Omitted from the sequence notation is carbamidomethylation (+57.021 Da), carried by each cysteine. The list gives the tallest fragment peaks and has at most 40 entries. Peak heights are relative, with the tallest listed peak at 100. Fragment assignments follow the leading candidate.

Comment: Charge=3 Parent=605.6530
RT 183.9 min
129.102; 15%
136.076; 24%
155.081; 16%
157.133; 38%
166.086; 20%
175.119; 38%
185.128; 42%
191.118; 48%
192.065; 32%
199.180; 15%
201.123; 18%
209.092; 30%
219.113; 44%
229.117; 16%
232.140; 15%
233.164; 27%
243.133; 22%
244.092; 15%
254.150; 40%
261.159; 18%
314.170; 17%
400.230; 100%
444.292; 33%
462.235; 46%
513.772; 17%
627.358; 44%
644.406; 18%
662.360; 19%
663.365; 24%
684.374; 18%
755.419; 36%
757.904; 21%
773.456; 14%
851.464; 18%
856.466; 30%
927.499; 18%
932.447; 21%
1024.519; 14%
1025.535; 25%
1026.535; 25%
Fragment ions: y1 (175.12), a2 (191.12), b2 (219.11), internal LEA (314.17), y3 (400.23), y5 (627.36), y6 (755.42), y7 (856.47), y8 (927.50)
Assignment: AFLEALDQATQNLPQR [probable, 90%]
Molecular formula: C79H127N23O26
Explained intensity: 34%
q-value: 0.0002

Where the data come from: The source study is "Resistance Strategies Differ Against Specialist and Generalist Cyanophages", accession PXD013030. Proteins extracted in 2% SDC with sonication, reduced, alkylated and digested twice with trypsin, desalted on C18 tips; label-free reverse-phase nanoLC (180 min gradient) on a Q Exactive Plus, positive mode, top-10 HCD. Proteins were proteolysed with trypsin. Fragmentation | HCD.